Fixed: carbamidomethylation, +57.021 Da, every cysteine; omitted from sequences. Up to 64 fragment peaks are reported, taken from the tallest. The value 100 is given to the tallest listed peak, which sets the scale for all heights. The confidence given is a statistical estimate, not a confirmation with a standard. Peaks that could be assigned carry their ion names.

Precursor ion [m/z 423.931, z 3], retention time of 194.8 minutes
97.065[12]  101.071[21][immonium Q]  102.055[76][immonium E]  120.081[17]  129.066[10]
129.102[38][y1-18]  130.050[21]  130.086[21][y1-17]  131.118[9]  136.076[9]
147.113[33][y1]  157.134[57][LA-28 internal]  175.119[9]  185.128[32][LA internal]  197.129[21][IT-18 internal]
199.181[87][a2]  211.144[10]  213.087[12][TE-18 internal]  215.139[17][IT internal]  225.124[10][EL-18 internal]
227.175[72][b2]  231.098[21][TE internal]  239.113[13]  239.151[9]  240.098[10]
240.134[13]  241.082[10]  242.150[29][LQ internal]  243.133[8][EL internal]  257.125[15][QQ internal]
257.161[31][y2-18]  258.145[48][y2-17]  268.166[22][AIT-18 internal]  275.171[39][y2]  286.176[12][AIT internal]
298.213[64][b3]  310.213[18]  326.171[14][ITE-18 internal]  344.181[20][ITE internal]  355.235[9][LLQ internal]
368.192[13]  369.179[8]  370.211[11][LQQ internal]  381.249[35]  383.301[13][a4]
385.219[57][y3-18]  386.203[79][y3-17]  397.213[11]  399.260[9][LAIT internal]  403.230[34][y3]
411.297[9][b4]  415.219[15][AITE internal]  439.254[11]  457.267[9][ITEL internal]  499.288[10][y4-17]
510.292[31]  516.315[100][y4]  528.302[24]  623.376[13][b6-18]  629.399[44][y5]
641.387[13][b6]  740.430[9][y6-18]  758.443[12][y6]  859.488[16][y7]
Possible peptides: {"LLAITELLQQK": "99%"}
PTMs: none
Elemental formula: C58H104N14O17
Matched intensity: 81%
Backbone bonds with an ion: 9 of 10
Source protein: Ras GTPase-activating protein 1 (RASA1, P20936)
Location: 1026-1036
Organism: Homo sapiens

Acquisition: Derived from Homo sapiens. Protease used: trypsin. The fragments were produced by HCD.